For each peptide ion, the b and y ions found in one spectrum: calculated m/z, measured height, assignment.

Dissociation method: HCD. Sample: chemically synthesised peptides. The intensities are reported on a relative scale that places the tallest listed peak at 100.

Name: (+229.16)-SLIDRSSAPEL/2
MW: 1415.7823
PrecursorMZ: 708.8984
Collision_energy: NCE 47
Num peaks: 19
132.102 8 y1
261.145 9 y2
317.202 80 b1
358.197 55 y3
407.753 21 b5++
429.234 5 y4
430.286 100 b2
451.269 5 b6++
494.785 11 b7++
530.303 3 b8++
543.370 61 b3
578.830 2 b9++
643.351 5 b10++
658.397 64 b4
759.400 24 y7
901.530 2 b6
987.511 6 y9
988.562 3 b7
1100.595 6 y10

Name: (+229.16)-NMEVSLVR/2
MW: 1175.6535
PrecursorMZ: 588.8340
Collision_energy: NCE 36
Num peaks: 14
175.119 100 y1
274.187 7 y2
344.213 28 b1
387.271 5 y3
474.303 9 y4
475.254 18 b2
573.372 31 y5
604.296 58 b3
702.414 13 y6
703.365 40 b4
790.397 86 b5
833.455 22 y7
903.481 40 b6
1002.549 22 b7

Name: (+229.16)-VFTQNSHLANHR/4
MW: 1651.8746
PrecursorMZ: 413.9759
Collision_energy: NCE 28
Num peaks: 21
156.593 2 y2++
175.119 17 y1
249.133 1 y4++
278.816 2 y7+++
305.675 4 y5++
312.178 7 y2
329.239 100 b1
374.204 29 y6++
417.720 18 y7++
426.221 16 y3
474.742 38 y8++
476.307 81 b2
497.258 46 y4
538.771 9 y9++
577.355 21 b3
589.295 8 y10++
610.342 34 y5
705.413 4 b4
747.401 6 y6
834.433 3 y7
948.476 1 y8

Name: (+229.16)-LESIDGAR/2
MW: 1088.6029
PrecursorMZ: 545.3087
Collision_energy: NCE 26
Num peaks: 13
175.119 12 y1
246.156 2 y2
303.178 100 y3
343.254 4 b1
418.204 16 y4
472.297 7 b2
559.329 8 b3
618.321 3 y6
672.413 15 b4
747.363 4 y7
787.440 98 b5
844.461 4 b6
915.498 9 b7

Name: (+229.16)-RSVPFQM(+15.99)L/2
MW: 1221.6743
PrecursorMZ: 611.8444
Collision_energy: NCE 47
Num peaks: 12
132.102 28 y1
279.137 11 y2
335.216 100 b4++
386.271 38 b1
408.750 56 b5++
472.779 63 b6++
473.303 38 b2
546.297 5 b7++
572.372 36 b3
669.424 9 b4
816.493 40 b5
944.552 9 b6

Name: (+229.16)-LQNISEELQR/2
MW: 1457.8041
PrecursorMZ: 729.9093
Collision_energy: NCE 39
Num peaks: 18
175.119 100 y1
303.178 11 y2
343.254 88 b1
416.262 48 y3
471.313 49 b2
545.304 41 y4
585.356 71 b3
674.347 9 y5
698.440 52 b4
761.379 34 y6
785.472 31 b5
874.463 22 y7
914.514 49 b6
988.506 28 y8
1043.557 72 b7
1116.564 47 y9
1156.641 18 b8
1284.700 23 b9

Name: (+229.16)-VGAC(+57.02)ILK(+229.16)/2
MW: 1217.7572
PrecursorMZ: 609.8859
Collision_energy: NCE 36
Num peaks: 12
329.239 72 b1
376.276 74 y1
386.260 17 b2
457.297 25 b3
489.360 46 y2
602.444 19 y3
617.328 36 b4
730.412 32 b5
762.474 33 y4
833.512 14 y5
843.496 29 b6
890.533 100 y6

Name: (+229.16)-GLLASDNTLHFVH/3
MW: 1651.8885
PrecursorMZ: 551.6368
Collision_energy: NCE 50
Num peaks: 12
156.077 73 y1
255.145 14 y2
270.140 4 y4++
287.192 47 b1
400.276 100 b2
402.214 6 y3
513.360 59 b3
539.273 2 y4
584.397 21 b4
671.429 4 b5
786.456 13 b6
900.499 3 b7

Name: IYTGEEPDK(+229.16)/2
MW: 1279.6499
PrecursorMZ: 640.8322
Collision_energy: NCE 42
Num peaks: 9
277.155 16 b2
376.276 79 y1
378.202 2 b3
491.303 19 y2
588.355 100 y3
717.398 12 y4
846.441 3 y5
903.462 9 y6
1004.510 6 y7

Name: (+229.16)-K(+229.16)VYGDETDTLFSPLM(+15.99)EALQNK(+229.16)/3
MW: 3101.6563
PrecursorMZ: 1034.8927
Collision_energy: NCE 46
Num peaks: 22
294.218 9 b1++
343.752 10 b2++
376.276 33 y1
425.284 12 b3++
453.794 3 b4++
466.274 3 y6++
490.319 39 y2
511.308 82 b5++
575.829 28 b6++
587.428 44 b1
618.377 27 y3
626.353 13 b7++
683.866 100 b8++
686.497 12 b2
731.461 17 y4
734.390 15 b9++
802.498 13 y5
849.560 7 b3
906.581 3 b4
931.541 6 y6
1021.608 16 b5
1366.725 5 b8

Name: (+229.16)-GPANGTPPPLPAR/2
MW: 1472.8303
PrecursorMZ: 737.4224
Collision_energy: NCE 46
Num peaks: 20
175.119 100 y1
246.156 6 y2
287.192 75 b1
325.703 4 y6++
343.209 46 y3
384.244 12 b2
455.282 42 b3
456.293 9 y4
553.346 23 y5
569.324 53 b4
626.346 61 b5
650.398 30 y6
727.394 72 b6
747.451 72 y7
824.446 3 b7
848.499 5 y8
905.520 12 y9
1019.563 5 y10
1090.600 3 y11
1187.653 4 y12

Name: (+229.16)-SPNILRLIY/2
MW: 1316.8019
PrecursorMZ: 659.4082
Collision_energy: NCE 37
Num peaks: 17
182.081 7 y1
295.165 9 y2
317.202 73 b1
455.787 100 b6++
501.311 2 y8++
512.329 39 b7++
528.298 46 b3
564.350 9 y4
568.871 46 b8++
641.382 94 b4
677.434 10 y5
754.466 26 b5
790.519 7 y6
904.561 7 y7
910.567 1 b6
1001.614 95 y8
1023.651 1 b7